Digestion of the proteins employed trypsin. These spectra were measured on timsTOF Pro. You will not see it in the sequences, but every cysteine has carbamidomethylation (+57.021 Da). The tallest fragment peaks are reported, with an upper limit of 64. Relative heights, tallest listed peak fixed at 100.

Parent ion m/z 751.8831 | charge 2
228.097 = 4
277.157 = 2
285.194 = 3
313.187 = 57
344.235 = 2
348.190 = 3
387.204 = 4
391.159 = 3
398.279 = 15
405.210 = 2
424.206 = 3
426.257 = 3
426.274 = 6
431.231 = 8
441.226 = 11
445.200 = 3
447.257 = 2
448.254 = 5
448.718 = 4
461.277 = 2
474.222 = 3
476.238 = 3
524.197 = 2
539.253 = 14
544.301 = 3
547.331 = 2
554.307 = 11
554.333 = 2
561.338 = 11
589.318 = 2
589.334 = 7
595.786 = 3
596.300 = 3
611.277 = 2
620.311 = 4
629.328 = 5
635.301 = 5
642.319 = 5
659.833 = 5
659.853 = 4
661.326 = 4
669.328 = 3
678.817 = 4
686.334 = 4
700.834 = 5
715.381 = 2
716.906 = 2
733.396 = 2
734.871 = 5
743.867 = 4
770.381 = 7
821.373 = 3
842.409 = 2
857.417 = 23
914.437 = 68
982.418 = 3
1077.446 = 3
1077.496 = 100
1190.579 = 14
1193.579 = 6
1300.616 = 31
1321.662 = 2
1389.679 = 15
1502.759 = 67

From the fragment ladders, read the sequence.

A neutral mass of 1501.752 Da follows from the precursor at m/z 751.8831 with charge 2+.

y series, read from the C-terminus, starting from water plus a proton (19.018):
y? 441.226: +422.208 = a gap (residues unknown)
y? 554.307: +113.081 = L/I
y? 669.328: +115.021 = D
y? 770.381: +101.053 = T
y? 857.417: +87.036 = S
y? 914.437: +57.020 = G
y? 1077.496: +163.059 = Y
y? 1190.579: +113.083 = L/I
y? 1389.679: +199.100 = a gap (could be A + Q, in either order)
What is left from the last y ion to MH+: 113.08 = L/I

b-ion series, N-terminus onward, starting at 1.007 (a proton):
b? 313.187: +312.180 = a gap (residues unknown)
b? 426.274: +113.087 = L/I
b? 589.334: +163.060 = Y
b? 733.396: +144.062 = a gap (could be G + S, in either order)

Partial sequence: L<gap 199.100>LYGSTDL<gap 422.208>. L is written for L/I.

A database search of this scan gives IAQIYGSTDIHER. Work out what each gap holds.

199.100 = AQ (calculated 199.096)
422.208 = HER (calculated 422.203)
The whole peptide comes to 1501.753 Da, against 1501.752 measured.

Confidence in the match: very strong
Fragment assignments: 441.23 y3, 554.31 y4, 669.33 y5, 770.38 y6, 857.42 y7, 914.44 y8, 1077.50 y9, 539.25 y9(2+), 1190.58 y10, 595.79 y10(2+), 659.83 y11(2+), 1389.68 y12, 313.19 b3, 426.27 b4, 589.33 b5, 733.40 b7, 448.72 y8-H2O(2+), 1300.62 y11-H2O, 686.33 y12-H2O(2+), 629.33 b6-NH3, 715.38 b7-H2O, 285.19 a3, 398.28 a4, 561.34 a5, 1502.76 prec, 277.16 internal IY